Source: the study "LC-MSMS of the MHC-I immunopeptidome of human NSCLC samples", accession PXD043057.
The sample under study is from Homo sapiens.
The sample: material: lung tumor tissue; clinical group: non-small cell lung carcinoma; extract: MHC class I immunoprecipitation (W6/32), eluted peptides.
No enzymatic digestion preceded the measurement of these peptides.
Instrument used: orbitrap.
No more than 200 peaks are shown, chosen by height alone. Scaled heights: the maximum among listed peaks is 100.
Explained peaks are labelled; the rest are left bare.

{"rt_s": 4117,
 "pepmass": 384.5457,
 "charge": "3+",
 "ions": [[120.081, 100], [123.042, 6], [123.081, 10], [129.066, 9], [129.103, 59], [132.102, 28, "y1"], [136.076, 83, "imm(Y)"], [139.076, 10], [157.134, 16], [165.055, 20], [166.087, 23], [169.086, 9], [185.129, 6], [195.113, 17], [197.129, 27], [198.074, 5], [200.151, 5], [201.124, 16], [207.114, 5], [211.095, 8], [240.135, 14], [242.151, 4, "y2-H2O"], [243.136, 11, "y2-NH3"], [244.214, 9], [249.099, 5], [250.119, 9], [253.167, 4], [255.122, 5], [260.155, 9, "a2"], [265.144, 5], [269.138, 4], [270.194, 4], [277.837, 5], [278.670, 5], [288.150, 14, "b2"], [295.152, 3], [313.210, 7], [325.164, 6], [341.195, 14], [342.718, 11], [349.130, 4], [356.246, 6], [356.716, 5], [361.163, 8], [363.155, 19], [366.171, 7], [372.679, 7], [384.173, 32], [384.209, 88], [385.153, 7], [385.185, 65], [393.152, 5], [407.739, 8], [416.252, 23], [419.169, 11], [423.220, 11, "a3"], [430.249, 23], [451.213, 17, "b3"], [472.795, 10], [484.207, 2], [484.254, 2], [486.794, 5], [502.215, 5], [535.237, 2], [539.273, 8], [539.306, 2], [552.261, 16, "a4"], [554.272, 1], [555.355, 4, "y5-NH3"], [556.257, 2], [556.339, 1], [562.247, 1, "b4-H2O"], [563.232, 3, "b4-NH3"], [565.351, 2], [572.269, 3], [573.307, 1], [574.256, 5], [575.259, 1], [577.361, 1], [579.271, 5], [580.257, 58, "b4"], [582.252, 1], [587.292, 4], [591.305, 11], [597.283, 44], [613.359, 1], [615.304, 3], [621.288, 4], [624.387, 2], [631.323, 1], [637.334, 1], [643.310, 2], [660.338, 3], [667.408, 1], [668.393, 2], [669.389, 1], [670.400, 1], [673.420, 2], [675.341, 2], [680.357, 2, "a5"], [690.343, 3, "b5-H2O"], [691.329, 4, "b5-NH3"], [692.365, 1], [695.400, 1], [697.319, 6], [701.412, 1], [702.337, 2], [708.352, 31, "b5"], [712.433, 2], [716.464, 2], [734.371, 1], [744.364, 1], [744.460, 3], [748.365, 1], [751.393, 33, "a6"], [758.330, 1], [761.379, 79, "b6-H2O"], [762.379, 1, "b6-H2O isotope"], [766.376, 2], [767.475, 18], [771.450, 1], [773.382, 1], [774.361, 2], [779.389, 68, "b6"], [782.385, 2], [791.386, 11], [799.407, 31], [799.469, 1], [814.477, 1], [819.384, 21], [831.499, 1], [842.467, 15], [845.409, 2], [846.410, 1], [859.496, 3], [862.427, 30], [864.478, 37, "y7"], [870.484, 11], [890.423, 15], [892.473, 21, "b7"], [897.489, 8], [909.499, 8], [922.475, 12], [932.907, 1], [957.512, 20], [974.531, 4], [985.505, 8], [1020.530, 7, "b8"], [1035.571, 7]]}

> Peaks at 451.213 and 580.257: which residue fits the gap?
Between the peaks lies a gap of 129.044, matching glutamate (E), for which the residue mass is 129.043.

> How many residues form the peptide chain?
9 residues in total.

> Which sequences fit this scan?
RMYEKALQI
Confidence in the match: 0.99

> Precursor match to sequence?
The deviation from the calculated m/z of 384.5462 is -1.4 ppm.

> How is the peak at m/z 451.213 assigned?
Peak at m/z 451.213, assigned b3: the first 3 residues (RMY), charge 1+.